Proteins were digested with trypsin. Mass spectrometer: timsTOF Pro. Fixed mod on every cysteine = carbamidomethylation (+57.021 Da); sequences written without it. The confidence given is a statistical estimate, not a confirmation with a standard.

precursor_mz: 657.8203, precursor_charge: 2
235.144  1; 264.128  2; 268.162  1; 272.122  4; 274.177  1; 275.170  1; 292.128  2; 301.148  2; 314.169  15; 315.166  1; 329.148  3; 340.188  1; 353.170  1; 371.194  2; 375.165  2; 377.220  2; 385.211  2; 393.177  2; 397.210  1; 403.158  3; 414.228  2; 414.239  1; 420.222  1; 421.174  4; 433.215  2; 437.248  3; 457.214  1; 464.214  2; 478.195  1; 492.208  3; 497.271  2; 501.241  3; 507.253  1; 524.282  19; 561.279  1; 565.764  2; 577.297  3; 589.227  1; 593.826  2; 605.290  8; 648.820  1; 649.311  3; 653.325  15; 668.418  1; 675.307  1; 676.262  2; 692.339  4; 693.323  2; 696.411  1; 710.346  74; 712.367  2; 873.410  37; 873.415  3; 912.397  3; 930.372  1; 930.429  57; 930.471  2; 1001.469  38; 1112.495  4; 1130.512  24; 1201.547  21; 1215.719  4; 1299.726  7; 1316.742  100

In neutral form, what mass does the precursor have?
1313.626 Da, calculated as (m/z − 1.00728) × 2.

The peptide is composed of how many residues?
Its length is 12 residues.

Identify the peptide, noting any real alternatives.
1. IAEAGYGESYVR [99%]

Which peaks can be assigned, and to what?
437.25 → y3
524.28 → y4
653.33 → y5
710.35 → y6
873.41 → y7
930.43 → y8
1001.47 → y9
501.24 → y9^2
1130.51 → y10
565.76 → y10^2
1201.55 → y11
314.17 → b3
385.21 → b4
605.29 → b6
420.22 → y3-17
507.25 → y4-17
692.34 → y6-18
693.32 → y6-17
1112.50 → y10-18
577.30 → a6
648.82 → precursor-18^2
649.31 → precursor-17^2
272.12 → int. AEA
292.13 → int. AGY
329.15 → int. AEAG
421.17 → int. EAGY

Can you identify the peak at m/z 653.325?
Peak at m/z 653.325, assigned y5: the last 5 residues (ESYVR), charge 1+.

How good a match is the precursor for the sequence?
The calculated m/z is 657.8199, so the error is +0.7 ppm.